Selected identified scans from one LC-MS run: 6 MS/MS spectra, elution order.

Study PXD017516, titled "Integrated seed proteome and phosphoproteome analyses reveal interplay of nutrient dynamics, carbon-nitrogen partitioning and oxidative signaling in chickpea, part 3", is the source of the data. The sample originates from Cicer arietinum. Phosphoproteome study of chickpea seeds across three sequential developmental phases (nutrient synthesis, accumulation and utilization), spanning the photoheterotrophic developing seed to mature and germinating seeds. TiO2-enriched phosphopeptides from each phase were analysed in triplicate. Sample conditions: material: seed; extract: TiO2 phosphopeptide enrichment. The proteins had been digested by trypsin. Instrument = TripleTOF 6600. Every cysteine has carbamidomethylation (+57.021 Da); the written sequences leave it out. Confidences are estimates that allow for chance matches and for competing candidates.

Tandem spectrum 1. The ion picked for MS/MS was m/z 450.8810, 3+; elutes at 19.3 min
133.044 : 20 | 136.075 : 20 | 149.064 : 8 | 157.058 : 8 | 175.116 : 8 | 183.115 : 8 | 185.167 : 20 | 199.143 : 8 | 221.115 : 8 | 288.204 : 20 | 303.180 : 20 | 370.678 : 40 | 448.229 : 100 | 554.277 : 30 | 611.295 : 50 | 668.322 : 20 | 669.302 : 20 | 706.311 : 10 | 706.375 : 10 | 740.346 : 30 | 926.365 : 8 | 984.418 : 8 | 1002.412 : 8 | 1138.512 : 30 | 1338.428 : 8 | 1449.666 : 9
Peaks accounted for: y3 = 448.229, y4 = 611.295, b7++ = 370.678, b5 = 554.277, b7 = 740.346, imm. C(cam) = 133.044, imm. Y = 136.075, a2 = 185.167, y2 = 288.204, y5 = 668.322, y1 = 175.116
Top hit: VLHGM[Oxidation]EGYCIR
Confidence in the match: 0.98

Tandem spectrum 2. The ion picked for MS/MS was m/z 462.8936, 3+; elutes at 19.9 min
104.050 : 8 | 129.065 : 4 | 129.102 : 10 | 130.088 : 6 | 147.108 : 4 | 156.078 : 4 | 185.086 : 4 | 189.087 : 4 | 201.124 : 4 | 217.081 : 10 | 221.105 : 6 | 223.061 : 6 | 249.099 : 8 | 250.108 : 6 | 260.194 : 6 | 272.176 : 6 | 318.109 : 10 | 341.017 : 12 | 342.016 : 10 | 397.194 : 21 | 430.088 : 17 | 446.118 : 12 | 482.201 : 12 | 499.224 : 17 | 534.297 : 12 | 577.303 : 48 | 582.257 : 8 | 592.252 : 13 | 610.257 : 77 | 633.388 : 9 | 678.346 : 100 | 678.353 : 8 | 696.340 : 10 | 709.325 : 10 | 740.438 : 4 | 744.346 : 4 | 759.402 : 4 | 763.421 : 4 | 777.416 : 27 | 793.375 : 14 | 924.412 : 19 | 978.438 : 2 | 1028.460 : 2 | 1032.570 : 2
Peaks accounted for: y6 = 678.346, b6 = 610.257, y5 = 577.303, y7 = 777.416, b6-H2O = 592.252, b5 = 482.201, y1-H2O = 129.102, int(TD) = 217.081, int(DAM) = 318.109, b7 = 709.325, b2-H2O = 249.099, y1-NH3 = 130.088, y2 = 260.194, int(TD-CO) = 189.087, int(VT) = 201.124, y7-H2O = 759.402, b10-H2O = 978.438
Top hit: EHASGQVTDAMLK
Confidence in the match: 0.90

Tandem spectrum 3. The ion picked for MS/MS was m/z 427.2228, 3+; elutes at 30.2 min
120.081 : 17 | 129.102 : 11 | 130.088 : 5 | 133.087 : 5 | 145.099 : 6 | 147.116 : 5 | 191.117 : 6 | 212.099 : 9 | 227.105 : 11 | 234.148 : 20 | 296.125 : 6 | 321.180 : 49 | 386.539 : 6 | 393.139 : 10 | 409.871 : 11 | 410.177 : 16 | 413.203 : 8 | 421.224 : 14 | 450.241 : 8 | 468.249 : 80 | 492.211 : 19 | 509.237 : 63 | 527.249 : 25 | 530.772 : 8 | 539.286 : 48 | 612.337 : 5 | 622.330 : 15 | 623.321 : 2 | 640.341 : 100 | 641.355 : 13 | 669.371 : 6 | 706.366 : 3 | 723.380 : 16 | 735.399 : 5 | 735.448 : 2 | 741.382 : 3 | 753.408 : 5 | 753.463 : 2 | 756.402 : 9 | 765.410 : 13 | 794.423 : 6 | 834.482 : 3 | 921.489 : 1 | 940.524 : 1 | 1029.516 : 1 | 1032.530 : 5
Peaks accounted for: b6 = 640.341, y4 = 468.249, b5-H2O = 509.237, y3 = 321.180, y5 = 539.286, b5 = 527.249, y2 = 234.148, imm. F = 120.081, b4-H2O = 410.177, b7-H2O = 723.380, b6-H2O = 622.330, precursor-H2O+++ = 421.224, y1-H2O = 129.102, int(PE) = 227.105, b2 = 212.099, int(PESV) = 413.203, y4-H2O = 450.241, b8-H2O = 794.423, y1-NH3 = 130.088, y1 = 147.116, a6 = 612.337, y7-H2O = 735.399, y7 = 753.408, b7 = 741.382, y8-H2O = 834.482, b10-NH3 = 1029.516
Top hit: NPESVLTAFSSK
Confidence in the match: 0.99

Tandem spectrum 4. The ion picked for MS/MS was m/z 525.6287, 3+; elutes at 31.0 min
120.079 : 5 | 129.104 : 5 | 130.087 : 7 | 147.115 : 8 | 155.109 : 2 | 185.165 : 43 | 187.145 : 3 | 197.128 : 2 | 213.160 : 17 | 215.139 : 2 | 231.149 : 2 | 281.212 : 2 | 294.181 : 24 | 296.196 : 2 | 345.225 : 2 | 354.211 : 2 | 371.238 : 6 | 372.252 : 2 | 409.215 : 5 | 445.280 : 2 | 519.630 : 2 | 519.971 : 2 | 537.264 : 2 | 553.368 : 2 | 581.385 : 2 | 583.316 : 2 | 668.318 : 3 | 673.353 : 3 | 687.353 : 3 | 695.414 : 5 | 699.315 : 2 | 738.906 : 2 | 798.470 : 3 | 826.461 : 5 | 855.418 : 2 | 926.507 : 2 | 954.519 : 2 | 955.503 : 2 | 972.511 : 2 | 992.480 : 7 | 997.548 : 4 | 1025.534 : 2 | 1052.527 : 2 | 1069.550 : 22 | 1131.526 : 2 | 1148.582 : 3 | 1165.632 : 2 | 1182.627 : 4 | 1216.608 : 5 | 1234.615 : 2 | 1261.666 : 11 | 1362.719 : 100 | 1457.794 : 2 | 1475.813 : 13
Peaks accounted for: y11 = 1362.719, a2 = 185.165, y2 = 294.181, b2 = 213.160, y12 = 1475.813, y10 = 1261.666, y1 = 147.115, y1-NH3 = 130.087, y8 = 992.480, int(TLR) = 371.238, imm. F = 120.079, y3 = 409.215, int(IT-CO) = 187.145, y11-NH3++ = 673.353, y9 = 1148.582, y5 = 668.318, int(PLNMQD) = 699.315, int(IT-H2O) = 197.128, int(IT) = 215.139, precursor-H2O+++ = 519.630, y4 = 537.264, y12-H2O = 1457.794, b3-H2O = 296.196, b8-H2O++ = 445.280
Top hit: VITLRPLNMQDFK
Confidence in the match: 0.99

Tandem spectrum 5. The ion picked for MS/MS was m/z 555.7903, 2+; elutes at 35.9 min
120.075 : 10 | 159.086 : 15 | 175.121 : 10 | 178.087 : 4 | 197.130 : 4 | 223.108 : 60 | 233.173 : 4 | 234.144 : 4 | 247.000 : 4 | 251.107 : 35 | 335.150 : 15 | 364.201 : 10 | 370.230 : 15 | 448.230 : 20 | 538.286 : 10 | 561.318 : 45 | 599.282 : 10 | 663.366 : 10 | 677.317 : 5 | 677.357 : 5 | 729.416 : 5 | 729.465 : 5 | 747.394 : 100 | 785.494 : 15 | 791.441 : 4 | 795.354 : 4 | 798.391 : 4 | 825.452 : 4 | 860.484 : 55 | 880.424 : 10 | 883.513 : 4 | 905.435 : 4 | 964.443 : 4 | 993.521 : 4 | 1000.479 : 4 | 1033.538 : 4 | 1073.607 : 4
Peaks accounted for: y5 = 747.394, a2 = 223.108, y6 = 860.484, y4 = 561.318, b2 = 251.107, y3 = 448.230, y2 = 335.150, y1 = 175.121
Top hit: SYLWILCR
Confidence in the match: 0.99

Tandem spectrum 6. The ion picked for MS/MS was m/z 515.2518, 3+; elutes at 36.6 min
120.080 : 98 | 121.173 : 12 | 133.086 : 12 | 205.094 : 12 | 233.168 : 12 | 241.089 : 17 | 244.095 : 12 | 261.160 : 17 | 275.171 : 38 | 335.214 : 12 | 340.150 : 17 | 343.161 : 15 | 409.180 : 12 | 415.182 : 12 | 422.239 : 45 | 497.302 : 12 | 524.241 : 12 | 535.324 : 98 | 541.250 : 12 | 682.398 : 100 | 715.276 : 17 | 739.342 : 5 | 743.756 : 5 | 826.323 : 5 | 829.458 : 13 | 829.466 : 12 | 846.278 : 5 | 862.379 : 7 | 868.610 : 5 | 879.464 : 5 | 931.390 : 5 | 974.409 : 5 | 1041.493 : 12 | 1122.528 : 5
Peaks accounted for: y6 = 682.398, imm. F = 120.080, y5 = 535.324, y4 = 422.239, y3 = 275.171, int(FL) = 261.160, b3-H2O = 340.150, int(VGAD) = 343.161, y7 = 829.458, int(GAD) = 244.095, b4 = 415.182, y9-NH3 = 1041.493
Top hit: EEVGADNFFLFGAK
Confidence in the match: 0.90